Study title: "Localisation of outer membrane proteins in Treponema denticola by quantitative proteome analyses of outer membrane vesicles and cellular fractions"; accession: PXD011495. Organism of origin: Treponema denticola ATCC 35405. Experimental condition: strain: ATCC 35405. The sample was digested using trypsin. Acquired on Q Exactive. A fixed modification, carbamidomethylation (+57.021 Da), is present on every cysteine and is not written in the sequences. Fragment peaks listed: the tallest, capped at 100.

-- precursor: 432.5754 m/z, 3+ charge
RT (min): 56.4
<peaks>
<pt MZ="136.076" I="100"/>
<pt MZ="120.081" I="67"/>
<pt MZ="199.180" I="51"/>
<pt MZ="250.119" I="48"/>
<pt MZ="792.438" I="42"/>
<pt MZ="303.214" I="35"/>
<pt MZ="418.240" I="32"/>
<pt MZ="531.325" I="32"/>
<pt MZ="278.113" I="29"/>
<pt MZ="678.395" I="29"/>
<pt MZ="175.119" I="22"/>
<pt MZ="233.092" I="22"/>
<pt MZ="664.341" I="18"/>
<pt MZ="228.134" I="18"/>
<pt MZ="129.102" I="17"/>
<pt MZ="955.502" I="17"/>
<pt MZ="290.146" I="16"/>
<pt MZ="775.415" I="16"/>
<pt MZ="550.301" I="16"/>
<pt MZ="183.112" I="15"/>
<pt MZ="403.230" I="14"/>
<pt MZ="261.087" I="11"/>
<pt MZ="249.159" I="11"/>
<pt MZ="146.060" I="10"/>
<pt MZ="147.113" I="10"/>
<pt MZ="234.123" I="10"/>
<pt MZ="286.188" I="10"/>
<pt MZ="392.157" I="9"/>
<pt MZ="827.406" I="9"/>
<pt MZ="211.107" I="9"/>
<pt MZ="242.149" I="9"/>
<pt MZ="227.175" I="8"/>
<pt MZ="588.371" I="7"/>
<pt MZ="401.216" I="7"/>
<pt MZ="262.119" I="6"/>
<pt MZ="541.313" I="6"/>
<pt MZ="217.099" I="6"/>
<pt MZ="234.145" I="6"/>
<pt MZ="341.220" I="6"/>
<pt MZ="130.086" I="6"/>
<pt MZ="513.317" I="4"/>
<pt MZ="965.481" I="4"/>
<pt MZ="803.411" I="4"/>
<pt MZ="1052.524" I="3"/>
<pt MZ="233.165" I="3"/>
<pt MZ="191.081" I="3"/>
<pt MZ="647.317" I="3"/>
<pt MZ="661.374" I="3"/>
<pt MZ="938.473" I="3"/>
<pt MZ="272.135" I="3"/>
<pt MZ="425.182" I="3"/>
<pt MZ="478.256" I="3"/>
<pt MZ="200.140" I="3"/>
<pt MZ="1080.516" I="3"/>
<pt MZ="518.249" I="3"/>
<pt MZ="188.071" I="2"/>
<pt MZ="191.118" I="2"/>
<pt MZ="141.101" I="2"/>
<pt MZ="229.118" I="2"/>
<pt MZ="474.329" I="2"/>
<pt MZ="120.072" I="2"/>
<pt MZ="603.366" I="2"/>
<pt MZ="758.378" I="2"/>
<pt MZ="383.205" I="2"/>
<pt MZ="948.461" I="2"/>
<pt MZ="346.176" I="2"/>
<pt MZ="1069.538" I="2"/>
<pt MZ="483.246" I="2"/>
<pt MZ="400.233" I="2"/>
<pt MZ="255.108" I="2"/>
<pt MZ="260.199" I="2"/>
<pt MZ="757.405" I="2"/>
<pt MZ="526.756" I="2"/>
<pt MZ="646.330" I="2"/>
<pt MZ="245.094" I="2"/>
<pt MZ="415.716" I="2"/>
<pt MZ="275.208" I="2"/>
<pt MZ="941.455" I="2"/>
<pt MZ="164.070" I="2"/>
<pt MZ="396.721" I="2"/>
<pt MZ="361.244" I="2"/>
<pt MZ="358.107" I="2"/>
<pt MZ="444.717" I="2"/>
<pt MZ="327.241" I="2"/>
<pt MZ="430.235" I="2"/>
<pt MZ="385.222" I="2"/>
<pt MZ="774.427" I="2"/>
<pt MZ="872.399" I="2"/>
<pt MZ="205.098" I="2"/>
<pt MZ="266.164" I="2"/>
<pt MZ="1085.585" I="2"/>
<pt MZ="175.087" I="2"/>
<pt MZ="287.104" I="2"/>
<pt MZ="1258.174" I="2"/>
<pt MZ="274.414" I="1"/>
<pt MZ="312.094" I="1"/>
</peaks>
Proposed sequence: LLNYNFIDRK [0.99]
Precursor error: +0.8 ppm; Intensity explained: 69%; Bond coverage: 8 of 9; Source protein: BON domain-containing protein (TDE_0009, Q73RS6); Protein positions: 24-33; Precursor neutral mass: 1294.704 Da
Identified fragments:
136.076: imm. Y
120.081: imm. F
199.180: a2
250.119: int NY-CO
792.438: y6
303.214: y2
418.240: y3
531.325: y4
278.113: int NY
678.395: y5
228.134: int LN
129.102: y1-H2O
955.502: y7
775.415: y6-NH3
147.113: y1
234.123: int NF-CO
286.188: y2-NH3
392.157: int NYN
227.175: b2
401.216: y3-NH3
262.119: int NF
341.220: b3
130.086: y1-NH3
513.317: y4-H2O
1052.524: y8-NH3
661.374: y5-NH3
938.473: y7-NH3
272.135: int DR
425.182: int YNF
478.256: y7++
200.140: int LN-CO
229.118: int ID
1069.538: y8
400.233: y3-H2O
526.756: y8-NH3++
396.721: y6++
385.222: int IDR
774.427: y6-H2O
266.164: y4++